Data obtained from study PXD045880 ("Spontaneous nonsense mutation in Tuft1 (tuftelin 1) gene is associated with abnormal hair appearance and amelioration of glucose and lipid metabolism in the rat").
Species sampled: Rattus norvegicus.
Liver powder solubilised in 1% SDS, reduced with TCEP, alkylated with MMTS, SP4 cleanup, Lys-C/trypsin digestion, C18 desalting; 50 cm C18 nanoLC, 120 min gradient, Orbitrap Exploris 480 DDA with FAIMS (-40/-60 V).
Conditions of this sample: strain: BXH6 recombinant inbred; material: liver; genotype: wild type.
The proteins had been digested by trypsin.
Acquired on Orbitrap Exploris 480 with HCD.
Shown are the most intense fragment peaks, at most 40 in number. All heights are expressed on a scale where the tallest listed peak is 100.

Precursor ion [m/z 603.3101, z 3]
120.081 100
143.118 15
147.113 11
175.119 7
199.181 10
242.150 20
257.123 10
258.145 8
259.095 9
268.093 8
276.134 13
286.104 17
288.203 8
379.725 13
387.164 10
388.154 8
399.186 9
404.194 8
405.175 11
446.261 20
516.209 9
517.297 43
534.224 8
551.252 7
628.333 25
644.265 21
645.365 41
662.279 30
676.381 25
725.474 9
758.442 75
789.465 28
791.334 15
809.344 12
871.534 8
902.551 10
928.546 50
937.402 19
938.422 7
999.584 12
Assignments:
147.113  y1+
446.261  y4+
517.297  y5+
645.365  y6+
758.442  y7+
379.725  y7++
871.534  y8+
928.546  y9+
999.584  y10+
259.095  b2+
534.224  b4+
662.279  b5+
809.344  b6+
937.402  b8+
258.145  y2-H2O+
628.333  y6-NH3+
388.154  b3-H2O+
516.209  b4-H2O+
644.265  b5-H2O+
791.334  b6-H2O+
242.150  LQ internal
257.123  QQ internal
276.134  FQ internal
387.164  EFQ-H2O internal
404.194  FQQ internal
405.175  EFQ internal
120.081  F immonium
Candidate sequences:
1. EEFQQFAGILQAGIEK - 0.99
Mods: none; Chemical formula: C82H126N20O26; Share of listed intensity explained: 79%; Backbone bonds with an ion: 11 of 15; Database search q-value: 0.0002; Protein match: Quinone oxidoreductase (Cryz, Q6AYT0); Residues: 277-292; Stretches of unproven order: F3-Q4, G13-E15